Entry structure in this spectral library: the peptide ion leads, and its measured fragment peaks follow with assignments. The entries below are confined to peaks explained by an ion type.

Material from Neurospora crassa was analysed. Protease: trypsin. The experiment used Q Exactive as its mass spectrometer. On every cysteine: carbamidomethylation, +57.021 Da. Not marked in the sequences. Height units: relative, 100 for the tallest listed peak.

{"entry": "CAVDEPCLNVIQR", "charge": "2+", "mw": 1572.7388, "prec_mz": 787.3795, "peak_list": [[133.043, 15, "a1"], [175.119, 26, "y1"], [204.081, 61, "a2"], [232.076, 60, "b2"], [331.145, 29, "b3"], [416.263, 11, "y3"], [446.170, 6, "b4"], [629.371, 21, "y5"], [742.452, 11, "y6"], [999.543, 100, "y8"], [1128.586, 22, "y9"], [1243.615, 27, "y10"]]}
Reliability: 99%

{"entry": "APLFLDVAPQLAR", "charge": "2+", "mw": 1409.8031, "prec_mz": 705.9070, "peak_list": [[101.072, 28, "Imm-Q"], [120.081, 100, "Imm-F"], [141.103, 56, "a2"], [169.098, 86, "b2"], [175.120, 41, "y1"], [183.150, 47, "int(PL-CO)"], [201.124, 15, "int(LD-CO)"], [211.144, 56, "int(PL)"], [226.119, 23, "int(PQ)"], [229.119, 9, "int(LD)"], [233.165, 20, "int(LF-CO)"], [261.160, 13, "int(LF)"], [264.171, 19, "b3-H2O"], [282.182, 50, "b3"], [339.204, 12, "int(PQL)"], [358.214, 32, "int(PLF)"], [401.257, 19, "a4"], [410.240, 9, "int(APQL)"], [429.251, 15, "b4"], [567.327, 22, "y5-NH3"], [584.354, 51, "y5"], [586.322, 10, "int(PLFLD)"], [655.391, 52, "y6"], [754.458, 80, "y7"], [869.486, 88, "y8"], [982.572, 65, "y9"], [1129.637, 57, "y10"], [1242.719, 21, "y11"]]}
Reliability: 99%

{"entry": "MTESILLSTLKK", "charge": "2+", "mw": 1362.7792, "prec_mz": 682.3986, "peak_list": [[102.056, 11, "Imm-E"], [104.053, 41, "Imm-M"], [129.103, 100, "y1-H2O"], [130.087, 28, "y1-NH3"], [147.113, 49, "y1"], [205.101, 38, "a2"], [215.086, 41, "b2-H2O"], [233.096, 34, "b2"], [275.208, 16, "y2"], [300.120, 13, "int(TES-H2O)"], [318.131, 13, "int(TES)"], [344.126, 20, "b3-H2O"], [388.291, 10, "y3"], [415.255, 11, "int(LLST)"], [431.160, 22, "b4-H2O"], [449.171, 10, "b4"], [576.374, 31, "y5"], [689.457, 33, "y6"], [802.541, 53, "y7"], [915.632, 14, "y8"], [1002.658, 28, "y9"], [1131.708, 17, "y10"]]}
Reliability: 99%

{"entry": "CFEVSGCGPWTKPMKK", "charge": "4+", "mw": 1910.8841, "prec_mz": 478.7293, "peak_list": [[120.081, 60, "Imm-F"], [129.103, 100, "y1-H2O"], [130.087, 33, "y1-NH3"], [133.044, 35, "a1"], [147.113, 47, "y1"], [159.092, 14, "Imm-W"], [275.208, 10, "y2"], [280.112, 30, "a2"], [308.107, 24, "b2"], [437.150, 45, "b3"], [503.302, 22, "y4"], [508.289, 7, "y8^2"], [536.220, 7, "b4"], [536.803, 13, "y9^2"], [631.392, 7, "y5"], [732.448, 9, "y6"]]}
Reliability: 99%